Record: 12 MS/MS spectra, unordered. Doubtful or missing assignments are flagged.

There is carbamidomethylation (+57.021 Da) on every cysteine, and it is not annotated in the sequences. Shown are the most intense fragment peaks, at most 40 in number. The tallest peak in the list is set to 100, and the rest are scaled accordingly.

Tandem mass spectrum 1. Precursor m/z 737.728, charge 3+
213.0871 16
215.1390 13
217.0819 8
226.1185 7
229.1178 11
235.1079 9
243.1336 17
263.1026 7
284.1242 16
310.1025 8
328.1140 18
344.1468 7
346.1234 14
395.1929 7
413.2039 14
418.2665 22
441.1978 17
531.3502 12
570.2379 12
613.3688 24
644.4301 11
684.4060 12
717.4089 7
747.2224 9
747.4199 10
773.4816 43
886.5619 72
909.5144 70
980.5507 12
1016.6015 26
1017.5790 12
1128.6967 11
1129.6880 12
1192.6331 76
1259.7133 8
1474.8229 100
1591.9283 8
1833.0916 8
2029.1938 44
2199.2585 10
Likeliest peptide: DLTTFTIAGVPDAPQAPILDR
Probability correct: 90%
Other possibilities: none found
Explained intensity: 29% | Backbone bonds with an ion: 6 of 20 | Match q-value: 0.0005
Interpreted peaks: y5 613.37 | y6 +A 684.41 | y8 +PQ 909.51 | y9 +A 980.55 | y11 +PD 1192.63 | b2 +DL 229.12 | b4-H2O 413.20 | int PDA 284.12

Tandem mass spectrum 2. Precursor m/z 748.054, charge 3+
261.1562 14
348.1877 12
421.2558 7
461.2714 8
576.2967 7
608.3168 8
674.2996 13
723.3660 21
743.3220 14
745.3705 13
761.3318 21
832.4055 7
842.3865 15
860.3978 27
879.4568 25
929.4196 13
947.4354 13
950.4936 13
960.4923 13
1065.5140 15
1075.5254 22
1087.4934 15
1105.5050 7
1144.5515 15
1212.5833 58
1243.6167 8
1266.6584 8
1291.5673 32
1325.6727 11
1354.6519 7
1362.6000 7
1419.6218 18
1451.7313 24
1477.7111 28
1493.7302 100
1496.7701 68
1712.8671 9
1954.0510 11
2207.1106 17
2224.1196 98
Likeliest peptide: QCKLELVQVGQVDHGTAFGR
Probability correct: 90%
Other possibilities: none found
Explained intensity: 14% | Backbone bonds with an ion: 7 of 19 | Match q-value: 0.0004
Interpreted peaks: y6 608.32 | y7 +H 745.37 | y8 +D 860.40 | y11 +GQV 1144.55 | y12 +V 1243.62 | y16 1712.87 | y18 +KL 1954.05 | y8-H2O 842.39 | y13-NH3 1354.65 | b11-NH3 1266.66

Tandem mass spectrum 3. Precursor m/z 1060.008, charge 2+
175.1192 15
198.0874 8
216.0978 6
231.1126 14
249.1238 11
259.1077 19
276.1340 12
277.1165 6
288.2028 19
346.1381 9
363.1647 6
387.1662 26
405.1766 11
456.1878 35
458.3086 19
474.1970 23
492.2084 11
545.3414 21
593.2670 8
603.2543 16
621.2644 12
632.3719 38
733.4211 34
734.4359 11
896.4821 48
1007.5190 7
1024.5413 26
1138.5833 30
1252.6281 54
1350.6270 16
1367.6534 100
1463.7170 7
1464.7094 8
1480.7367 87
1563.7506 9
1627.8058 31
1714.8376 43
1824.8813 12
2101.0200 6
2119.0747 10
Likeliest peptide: EFQSFLDNNQYTSSGILR
Probability correct: 99%
Other possibilities: none found
Explained intensity: 87% | Backbone bonds with an ion: 15 of 17 | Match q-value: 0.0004
Interpreted peaks: y1 +R 175.12 | y2 +L 288.20 | y4 +GI 458.31 | y5 +S 545.34 | y6 +S 632.37 | y7 +T 733.42 | y8 +Y 896.48 | y9 +Q 1024.54 | y10 +N 1138.58 | y11 +N 1252.63 | y12 +D 1367.65 | y13 +L 1480.74 | y14 +F 1627.81 | y15 +S 1714.84 | b2 +EF 277.12 | b3 +Q 405.18 | b4 +S 492.21 | y9-NH3 1007.52 | y12-NH3 1350.63 | y13-NH3 1463.72 | y16-H2O 1824.88 | b2-H2O 259.11 | b3-H2O 387.17 | b4-H2O 474.20 | b5-H2O 621.26 | a2 249.12 | int QS-H2O 198.09 | int QS 216.10 | int FQ 276.13 | int FQS 363.16 | y13-NH3 13C 1464.71

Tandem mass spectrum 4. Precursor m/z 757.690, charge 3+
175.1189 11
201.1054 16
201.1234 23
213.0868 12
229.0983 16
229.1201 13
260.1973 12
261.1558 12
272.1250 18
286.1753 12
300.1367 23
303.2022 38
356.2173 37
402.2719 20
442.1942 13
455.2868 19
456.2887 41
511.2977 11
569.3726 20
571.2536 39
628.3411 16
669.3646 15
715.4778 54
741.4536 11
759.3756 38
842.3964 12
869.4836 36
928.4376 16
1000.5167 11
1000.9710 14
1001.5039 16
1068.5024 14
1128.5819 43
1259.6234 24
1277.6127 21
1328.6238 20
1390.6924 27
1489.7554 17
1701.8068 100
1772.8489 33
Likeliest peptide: VGDPMAPDTQMGAMISSAHLNK
Probability correct: 90%
Other possibilities: none found
Explained intensity: 27% | Backbone bonds with an ion: 9 of 21 | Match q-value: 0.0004
Interpreted peaks: y2 +NK 261.16 | y4 +HL 511.30 | y6 +SA 669.36 | y8 +IS 869.48 | y9 +M 1000.52 | y11 +GA 1128.58 | y12 +M 1259.62 | b3 +VGD 272.13 | b6 +PMA 571.25 | y16-NH3 2+ 842.40 | int PMA 300.14 | int PDTQ 442.19

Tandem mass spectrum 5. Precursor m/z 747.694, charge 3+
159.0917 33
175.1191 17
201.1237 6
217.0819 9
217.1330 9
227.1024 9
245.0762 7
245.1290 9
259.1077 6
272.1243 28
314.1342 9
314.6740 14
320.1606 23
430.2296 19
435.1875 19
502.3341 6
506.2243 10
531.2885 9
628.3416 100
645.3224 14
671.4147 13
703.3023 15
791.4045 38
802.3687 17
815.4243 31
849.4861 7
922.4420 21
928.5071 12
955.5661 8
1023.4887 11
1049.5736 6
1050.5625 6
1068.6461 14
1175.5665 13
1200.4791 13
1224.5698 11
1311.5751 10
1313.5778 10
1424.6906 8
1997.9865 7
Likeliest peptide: DEGWLAEHMMILGLTNPEGK
Probability correct: 90%
Other possibilities: none found
Explained intensity: 22% | Backbone bonds with an ion: 6 of 19 | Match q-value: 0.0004
Interpreted peaks: y4 430.23 | y6 +TN 645.32 | y8 +GL 815.42 | y9 +L 928.51 | b2 +DE 245.08 | b10 1200.48 | a2 217.08 | imm(W) 159.09

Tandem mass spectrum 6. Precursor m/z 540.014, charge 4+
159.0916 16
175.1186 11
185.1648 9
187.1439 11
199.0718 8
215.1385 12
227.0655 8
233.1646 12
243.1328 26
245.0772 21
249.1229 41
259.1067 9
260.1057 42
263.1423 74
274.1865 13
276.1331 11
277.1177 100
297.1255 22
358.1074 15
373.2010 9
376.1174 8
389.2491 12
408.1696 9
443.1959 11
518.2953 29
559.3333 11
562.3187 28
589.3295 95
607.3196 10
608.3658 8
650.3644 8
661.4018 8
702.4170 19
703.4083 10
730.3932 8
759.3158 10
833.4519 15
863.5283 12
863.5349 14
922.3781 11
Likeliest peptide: DAVKDDDYLNGEFISTVQK
Probability correct: 60%
Other possibilities: none found
Interpreted peaks: y5 562.32 | b7 759.32 | b8 +Y 922.38

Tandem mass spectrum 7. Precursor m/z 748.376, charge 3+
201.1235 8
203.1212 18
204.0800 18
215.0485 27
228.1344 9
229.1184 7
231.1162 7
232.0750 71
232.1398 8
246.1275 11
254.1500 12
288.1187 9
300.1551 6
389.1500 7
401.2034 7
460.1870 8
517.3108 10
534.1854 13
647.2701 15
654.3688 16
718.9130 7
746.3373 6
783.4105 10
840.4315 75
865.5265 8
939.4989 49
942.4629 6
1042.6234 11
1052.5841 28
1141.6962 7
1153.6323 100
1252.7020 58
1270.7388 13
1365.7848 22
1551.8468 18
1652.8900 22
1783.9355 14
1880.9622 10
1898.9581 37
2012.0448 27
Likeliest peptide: ACIDMTDALVTLVGEHSVVGR
Probability correct: 99%
Other possibilities: none found
Explained intensity: 80% | Backbone bonds with an ion: 16 of 20 | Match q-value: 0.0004
Interpreted peaks: y2 +GR 232.14 | y5 +SVV 517.31 | y6 +H 654.37 | y7 +E 783.41 | y8 +G 840.43 | y9 +V 939.50 | y10 +L 1052.58 | y11 +T 1153.63 | y12 +V 1252.70 | y13 +L 1365.78 | y14 2+ +A 718.91 | y15 +D 1551.85 | y16 +T 1652.89 | y17 +M 1783.94 | y18 +D 1898.96 | y19 +I 2012.04 | b2 +AC 232.08 | b4 +ID 460.19 | y18-H2O 1880.96 | a2 204.08 | int VT 201.12 | int ID 229.12 | int TDA 288.12 | int DAL 300.16 | int CID 389.15 | int TDAL 401.20

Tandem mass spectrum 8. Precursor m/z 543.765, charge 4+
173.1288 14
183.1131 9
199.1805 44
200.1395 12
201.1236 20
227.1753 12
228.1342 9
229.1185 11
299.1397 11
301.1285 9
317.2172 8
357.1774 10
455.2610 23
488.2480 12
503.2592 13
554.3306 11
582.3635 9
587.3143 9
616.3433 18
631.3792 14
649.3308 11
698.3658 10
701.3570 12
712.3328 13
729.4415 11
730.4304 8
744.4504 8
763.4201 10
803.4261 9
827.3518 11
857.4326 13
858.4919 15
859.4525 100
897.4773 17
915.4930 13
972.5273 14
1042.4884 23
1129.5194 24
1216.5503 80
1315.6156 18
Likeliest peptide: IKDLEEEVSSSKDCEYIK
Probability correct: 90%
Other possibilities: none found
Explained intensity: 26% | Backbone bonds with an ion: 6 of 17 | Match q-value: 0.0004
Interpreted peaks: y5 712.33 | y6 +D 827.35 | y8 +SK 1042.49 | y9 +S 1129.52 | y10 +S 1216.55 | y11 +V 1315.62 | b7 857.43

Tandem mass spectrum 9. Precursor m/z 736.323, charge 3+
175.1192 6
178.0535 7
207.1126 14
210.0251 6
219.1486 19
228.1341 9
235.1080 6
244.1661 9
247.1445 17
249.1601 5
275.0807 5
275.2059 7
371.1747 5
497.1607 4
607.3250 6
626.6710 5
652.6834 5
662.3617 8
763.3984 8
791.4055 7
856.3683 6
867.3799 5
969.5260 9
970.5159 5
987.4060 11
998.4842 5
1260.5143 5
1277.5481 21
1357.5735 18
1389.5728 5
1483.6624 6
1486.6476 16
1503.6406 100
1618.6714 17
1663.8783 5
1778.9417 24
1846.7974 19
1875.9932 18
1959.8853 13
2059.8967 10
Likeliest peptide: FSEDEIDEMLHDCPVDKK
Probability correct: 90%
Other possibilities: none found
Explained intensity: 12% | Backbone bonds with an ion: 5 of 17 | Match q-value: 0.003
Interpreted peaks: y2 +KK 275.21 | y8 998.48 | y12 1486.65 | y17 2059.90 | b2 +FS 235.11 | a2 207.11

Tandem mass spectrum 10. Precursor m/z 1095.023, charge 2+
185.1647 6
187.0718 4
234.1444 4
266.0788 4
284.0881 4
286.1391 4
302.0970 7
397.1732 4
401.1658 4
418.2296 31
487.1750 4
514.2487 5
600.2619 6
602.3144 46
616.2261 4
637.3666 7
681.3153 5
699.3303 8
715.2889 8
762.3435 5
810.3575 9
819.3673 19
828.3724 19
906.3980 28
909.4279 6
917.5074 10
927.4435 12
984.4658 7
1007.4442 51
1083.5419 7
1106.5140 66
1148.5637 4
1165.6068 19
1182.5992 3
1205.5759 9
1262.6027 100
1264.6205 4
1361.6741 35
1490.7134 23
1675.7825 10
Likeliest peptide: VLDGEGQEVGVVTSGCPSPSSK
Probability correct: 99%
Other possibilities: none found
Explained intensity: 86% | Backbone bonds with an ion: 13 of 21 | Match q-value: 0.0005
Interpreted peaks: y2 +SK 234.14 | y4 +PS 418.23 | y6 +PS 602.31 | y7 +C 762.34 | y8 +G 819.37 | y9 +S 906.40 | y10 +T 1007.44 | y11 +V 1106.51 | y12 +V 1205.58 | y13 +G 1262.60 | y14 +V 1361.67 | y15 +E 1490.71 | y17 +GQ 1675.78 | b5 514.25 | b7 +GQ 699.33 | b8 +E 828.37 | b9 +V 927.44 | b10 +G 984.47 | b12 +VV 1182.60 | b7-H2O 681.32 | b8-H2O 810.36 | b9-H2O 909.43 | a2 185.16 | int GE 187.07 | int DGE-H2O 284.09 | int LDG 286.14 | int DGE 302.10

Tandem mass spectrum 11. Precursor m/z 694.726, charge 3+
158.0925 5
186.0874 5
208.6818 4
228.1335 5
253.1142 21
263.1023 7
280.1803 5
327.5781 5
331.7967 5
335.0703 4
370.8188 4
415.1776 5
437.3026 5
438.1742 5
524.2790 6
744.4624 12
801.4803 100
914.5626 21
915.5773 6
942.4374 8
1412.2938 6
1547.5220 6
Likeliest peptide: NAQMAESPLLLIGGAAATLLK
Probability correct: 90%
Other possibilities: none found
Explained intensity: 62% | Backbone bonds with an ion: 5 of 20 | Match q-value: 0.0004
Interpreted peaks: y8 744.46 | y9 +G 801.48 | y10 +I 914.56 | b2 +NA 186.09 | b9 942.44 | a2 158.09 | int IGG 228.13

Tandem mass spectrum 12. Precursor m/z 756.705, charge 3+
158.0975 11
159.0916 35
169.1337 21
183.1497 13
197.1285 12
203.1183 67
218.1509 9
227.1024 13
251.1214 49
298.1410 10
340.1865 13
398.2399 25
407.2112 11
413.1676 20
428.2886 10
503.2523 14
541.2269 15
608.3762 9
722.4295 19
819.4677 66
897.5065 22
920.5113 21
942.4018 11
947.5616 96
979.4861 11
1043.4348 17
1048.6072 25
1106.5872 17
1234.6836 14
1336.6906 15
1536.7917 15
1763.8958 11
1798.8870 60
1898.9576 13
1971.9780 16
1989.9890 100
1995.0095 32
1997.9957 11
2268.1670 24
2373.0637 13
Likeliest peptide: no confident match

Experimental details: The sample material stems from Nematostella vectensis. Proteins were subjected to digestion with trypsin. Acquisition instrument: Q Exactive. Fragments with a clear isotope pattern were recalculated as singly charged ions.